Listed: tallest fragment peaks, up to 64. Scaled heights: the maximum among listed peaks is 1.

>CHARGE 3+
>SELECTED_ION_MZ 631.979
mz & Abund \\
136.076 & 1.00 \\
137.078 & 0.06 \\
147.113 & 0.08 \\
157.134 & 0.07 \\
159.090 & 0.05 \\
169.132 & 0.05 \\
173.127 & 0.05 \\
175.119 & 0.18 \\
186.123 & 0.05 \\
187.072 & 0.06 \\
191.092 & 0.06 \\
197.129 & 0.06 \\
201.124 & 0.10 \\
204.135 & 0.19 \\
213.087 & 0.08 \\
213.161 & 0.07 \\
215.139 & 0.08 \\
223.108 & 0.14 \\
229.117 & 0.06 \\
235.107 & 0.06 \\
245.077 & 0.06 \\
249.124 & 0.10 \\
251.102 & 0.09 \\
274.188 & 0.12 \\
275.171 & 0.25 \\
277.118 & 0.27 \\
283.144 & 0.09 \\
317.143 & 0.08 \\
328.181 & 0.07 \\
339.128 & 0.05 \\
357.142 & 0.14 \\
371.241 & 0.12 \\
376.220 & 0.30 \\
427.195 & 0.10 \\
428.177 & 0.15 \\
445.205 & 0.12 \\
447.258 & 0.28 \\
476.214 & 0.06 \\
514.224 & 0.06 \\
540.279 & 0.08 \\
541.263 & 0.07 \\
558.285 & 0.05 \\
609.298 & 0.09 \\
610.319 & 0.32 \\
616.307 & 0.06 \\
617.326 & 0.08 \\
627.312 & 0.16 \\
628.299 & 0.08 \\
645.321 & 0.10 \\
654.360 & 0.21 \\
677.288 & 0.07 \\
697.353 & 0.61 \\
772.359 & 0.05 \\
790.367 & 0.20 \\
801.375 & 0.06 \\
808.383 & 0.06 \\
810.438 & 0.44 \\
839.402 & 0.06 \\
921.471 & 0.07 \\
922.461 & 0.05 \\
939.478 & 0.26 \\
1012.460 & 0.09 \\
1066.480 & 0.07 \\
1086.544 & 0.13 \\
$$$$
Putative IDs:
* QTSGAISYFELSYATAGK [99%]
Theoretical neutral mass: 1892.9156 Da
Backbone bonds with an ion: 14 of 17
Protein: Phosphate-binding protein (pstS1, A0ABY3Z5U7)
Species: Streptomyces rimosus
Precursor neutral mass: 1892.915 Da
Order taken from the database: Q1-S3, G4-A5
Annotation:
Imm-Y 136.076
Imm-Y M+1 137.078
y1 147.113
internal IS-CO 173.127
y2-H2O 186.123
internal IS 201.124
y2 204.135
b2-NH3 213.087
internal SY-CO 223.108
internal YA 235.107
internal FE-CO 249.124
internal SY 251.102
y3 275.171
internal FE 277.118
b3 317.143
b4-NH3 357.142
y4 376.220
b5-H2O 427.195
b5-NH3 428.177
b5 445.205
y5 447.258
b6-H2O 540.279
b6-NH3 541.263
b6 558.285
y6 610.319
y11-H2O 2+ 616.307
a7 617.326
b7-H2O 627.312
b7-NH3 628.299
b7 645.321
y7 697.353
b8-H2O 790.367
b8 808.383
y8 810.438
y9-H2O 921.471
y9-NH3 922.461
y9 939.478
b10-H2O 1066.480
y10 1086.544

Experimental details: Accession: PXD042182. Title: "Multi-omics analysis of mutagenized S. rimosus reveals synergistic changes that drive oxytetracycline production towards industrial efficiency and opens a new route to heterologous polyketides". Sample: Streptomyces rimosus subsp. rimosus. The digesting enzyme was trypsin. Tandem mass spectra were obtained on Q Exactive HF. Where isotope peaks gave a fragment's charge, it was converted to its singly charged m/z.